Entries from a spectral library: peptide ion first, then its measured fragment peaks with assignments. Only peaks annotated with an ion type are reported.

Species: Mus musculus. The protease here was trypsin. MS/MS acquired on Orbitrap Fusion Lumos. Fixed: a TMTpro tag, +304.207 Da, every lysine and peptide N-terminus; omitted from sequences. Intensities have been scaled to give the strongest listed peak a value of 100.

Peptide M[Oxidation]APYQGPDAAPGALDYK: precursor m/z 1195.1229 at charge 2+
226.118	4	int APG
233.128	4	int PY-CO
261.123	3	int PY
305.214	20	tag ion
389.181	8	int PYQ
451.319	40	y1
452.249	37	b1
454.229	12	int PGALD
459.287	44	b2-CH4SO
460.217	3	int APYQ
495.291	12	a2
523.286	33	b2
614.381	65	y2
658.281	5	int PYQGPD
719.403	14	b4-CH4SO
729.408	28	y3
755.406	5	a4
783.402	10	b4
842.492	13	y4
847.461	24	b5-CH4SO
883.464	4	a5
904.482	12	b6-CH4SO
911.463	18	b5
913.524	5	y5
968.478	8	b6
970.548	7	y6
1049.584	3	y7-H2O
1067.603	100	y7
1116.561	18	b8-CH4SO
1138.638	14	y8
1180.556	7	b8
1187.598	12	b9-CH4SO
1209.673	11	y9
1251.596	7	b9
1258.636	18	b10-CH4SO
1322.636	8	b10
1421.753	7	y11
1478.773	9	y12
1589.813	4	y13-NH3
1866.942	3	y15
Conf.: 99%